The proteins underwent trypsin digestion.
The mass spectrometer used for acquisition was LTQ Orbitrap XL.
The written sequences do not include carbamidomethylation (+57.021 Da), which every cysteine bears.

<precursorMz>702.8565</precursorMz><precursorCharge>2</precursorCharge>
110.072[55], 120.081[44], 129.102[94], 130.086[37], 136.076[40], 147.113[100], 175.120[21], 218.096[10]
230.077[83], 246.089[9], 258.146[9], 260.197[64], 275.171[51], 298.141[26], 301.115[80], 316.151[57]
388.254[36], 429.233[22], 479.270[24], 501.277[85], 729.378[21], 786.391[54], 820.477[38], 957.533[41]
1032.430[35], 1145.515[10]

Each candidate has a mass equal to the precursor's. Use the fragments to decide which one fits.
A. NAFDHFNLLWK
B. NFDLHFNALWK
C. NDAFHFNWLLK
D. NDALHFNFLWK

Chosen: C (NDAFHFNWLLK). Ion matches (b and y): 4 for A, 1 for B, 9 for C and 3 for D.

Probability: 0.99
Explained peaks: {"110.072": "Imm-H", "120.081": "Imm-F", "129.102": "y1-H2O", "130.086": "y1-NH3", "147.113": "y1", "230.077": "b2", "260.197": "y2", "301.115": "b3", "479.270": "y7^2", "820.477": "y6", "957.533": "y7", "1032.430": "b8", "1145.515": "b9"}